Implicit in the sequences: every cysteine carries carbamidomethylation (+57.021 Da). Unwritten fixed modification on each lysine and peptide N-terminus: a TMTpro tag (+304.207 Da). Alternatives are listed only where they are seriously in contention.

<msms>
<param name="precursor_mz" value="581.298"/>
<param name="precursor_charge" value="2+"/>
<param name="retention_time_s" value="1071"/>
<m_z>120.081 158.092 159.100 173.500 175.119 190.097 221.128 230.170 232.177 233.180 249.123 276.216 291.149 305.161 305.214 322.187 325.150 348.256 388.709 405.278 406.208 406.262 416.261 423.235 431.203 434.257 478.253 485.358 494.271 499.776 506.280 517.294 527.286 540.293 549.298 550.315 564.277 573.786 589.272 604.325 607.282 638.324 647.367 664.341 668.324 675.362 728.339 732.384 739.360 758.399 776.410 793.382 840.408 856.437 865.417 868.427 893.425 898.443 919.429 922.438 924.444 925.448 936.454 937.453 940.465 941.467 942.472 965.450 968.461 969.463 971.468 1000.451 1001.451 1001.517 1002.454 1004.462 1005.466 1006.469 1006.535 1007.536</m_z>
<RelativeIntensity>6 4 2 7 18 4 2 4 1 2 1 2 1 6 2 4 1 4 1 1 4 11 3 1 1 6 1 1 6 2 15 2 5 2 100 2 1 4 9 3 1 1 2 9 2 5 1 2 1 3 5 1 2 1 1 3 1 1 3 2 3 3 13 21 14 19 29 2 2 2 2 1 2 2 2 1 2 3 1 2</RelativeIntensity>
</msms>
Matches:
* EM[+15.9949]SATFR (confident, 98%)
PTMs: oxidation on M2
Chemical formula: C43[13C]7H81N11[15N]2O16S
Calculated mass: 1160.5820 Da
Explained intensity: 48%
Bond coverage: 5 of 6
Protein match: Lysophosphatidic acid receptor 1 (Lpar1, P61794)
Species: Rattus norvegicus
Precursor neutral mass: 1160.581 Da
Stretches of unproven order: M2-S3
Annotated peaks:
- 120.081: imm(F)
- 158.092: y1-17
- 175.119: y1
- 305.161: y2-17
- 305.214: tag ion
- 322.187: y2
- 406.208: y3-17
- 406.262: a1
- 423.235: y3
- 434.257: b1
- 494.271: y4
- 517.294: b2-64
- 549.298: p-64(2+)
- 564.277: y5-17
- 604.325: b3-64
- 664.341: y6-64
- 668.324: b3
- 675.362: b4-64
- 728.339: y6
- 739.360: b4
- 776.410: b5-64
- 840.408: b5
- 969.463: b6-18

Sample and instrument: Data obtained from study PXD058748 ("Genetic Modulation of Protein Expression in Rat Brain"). The sample was prepared from Rattus norvegicus. Experimental condition: material: whole brain. The peptides come from proteins digested with trypsin. Acquisition details: instrument Orbitrap Fusion, fragmentation HCD.